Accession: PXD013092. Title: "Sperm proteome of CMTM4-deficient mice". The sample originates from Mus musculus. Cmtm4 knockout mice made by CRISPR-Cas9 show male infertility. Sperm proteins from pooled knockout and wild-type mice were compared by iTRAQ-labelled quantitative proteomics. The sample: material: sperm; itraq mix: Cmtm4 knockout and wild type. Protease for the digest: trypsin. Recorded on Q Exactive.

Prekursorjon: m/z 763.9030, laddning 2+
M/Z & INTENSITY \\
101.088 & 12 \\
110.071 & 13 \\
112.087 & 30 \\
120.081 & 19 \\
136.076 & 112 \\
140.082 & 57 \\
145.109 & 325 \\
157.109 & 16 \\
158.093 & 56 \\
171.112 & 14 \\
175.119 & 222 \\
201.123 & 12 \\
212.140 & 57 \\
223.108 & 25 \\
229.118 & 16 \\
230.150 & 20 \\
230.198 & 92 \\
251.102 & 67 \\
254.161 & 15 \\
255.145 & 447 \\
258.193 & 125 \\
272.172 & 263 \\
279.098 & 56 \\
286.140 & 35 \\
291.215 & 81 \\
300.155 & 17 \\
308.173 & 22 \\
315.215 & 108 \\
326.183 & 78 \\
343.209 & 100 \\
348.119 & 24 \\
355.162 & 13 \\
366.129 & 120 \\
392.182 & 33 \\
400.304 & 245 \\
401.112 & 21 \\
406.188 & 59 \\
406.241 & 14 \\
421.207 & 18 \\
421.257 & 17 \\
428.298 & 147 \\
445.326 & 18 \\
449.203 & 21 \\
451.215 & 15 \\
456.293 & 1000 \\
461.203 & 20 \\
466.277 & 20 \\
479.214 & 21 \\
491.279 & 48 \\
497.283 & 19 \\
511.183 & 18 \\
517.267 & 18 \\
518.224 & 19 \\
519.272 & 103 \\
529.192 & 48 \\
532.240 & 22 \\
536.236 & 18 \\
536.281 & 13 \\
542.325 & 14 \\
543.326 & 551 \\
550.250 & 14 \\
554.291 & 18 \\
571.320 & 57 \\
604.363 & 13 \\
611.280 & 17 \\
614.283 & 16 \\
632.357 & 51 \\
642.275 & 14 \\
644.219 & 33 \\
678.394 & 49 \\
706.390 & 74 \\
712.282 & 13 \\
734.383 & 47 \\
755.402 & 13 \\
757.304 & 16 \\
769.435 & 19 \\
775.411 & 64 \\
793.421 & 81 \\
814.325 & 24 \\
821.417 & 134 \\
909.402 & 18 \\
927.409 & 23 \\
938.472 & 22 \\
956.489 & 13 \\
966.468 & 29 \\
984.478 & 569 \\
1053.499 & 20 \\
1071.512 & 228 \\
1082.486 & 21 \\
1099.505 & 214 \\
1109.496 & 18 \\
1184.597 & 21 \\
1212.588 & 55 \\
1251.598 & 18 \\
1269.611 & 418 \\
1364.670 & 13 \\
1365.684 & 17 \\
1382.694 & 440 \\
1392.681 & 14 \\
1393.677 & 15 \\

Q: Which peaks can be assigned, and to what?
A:
* 175.119 = y1
* 272.172 = y2
* 343.209 = y3
* 456.293 = y4
* 571.320 = y5
* 734.383 = y6
* 821.417 = y7
* 984.478 = y8
* 1099.505 = y9
* 1212.588 = y10
* 1269.611 = y11
* 258.193 = b1
* 315.215 = b2
* 428.298 = b3
* 543.326 = b4
* 706.390 = b5
* 793.421 = b6
* 956.489 = b7
* 1071.512 = b8
* 1184.597 = b9
* 157.109 = y1-H2O
* 158.093 = y1-NH3
* 254.161 = y2-H2O
* 255.145 = y2-NH3
* 326.183 = y3-NH3
* 554.291 = y5-NH3
* 966.468 = y8-H2O
* 1082.486 = y9-NH3
* 1251.598 = y11-H2O
* 775.411 = b6-H2O
* 938.472 = b7-H2O
* 1053.499 = b8-H2O
* 230.198 = a1
* 400.304 = a3
* 678.394 = a5
* 171.112 = int(GL)
* 201.123 = int(LD-CO)
* 223.108 = int(YS-CO)
* 229.118 = int(LD)
* 251.102 = int(YS)
* 279.098 = int(DY)
* 286.140 = int(GLD)
* 300.155 = int(DLA)
* 348.119 = int(DYS-H2O)
* 366.129 = int(DYS)
* 392.182 = int(LDY)
* 449.203 = int(GLDY)
* 479.214 = int(LDYS)
* 529.192 = int(DYSY)
* 112.087 = R-NH3 immonium
* 136.076 = Y immonium
* 145.109 = intact tag

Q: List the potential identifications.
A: (+144.10)-LGLDYSYDLAPR (99%)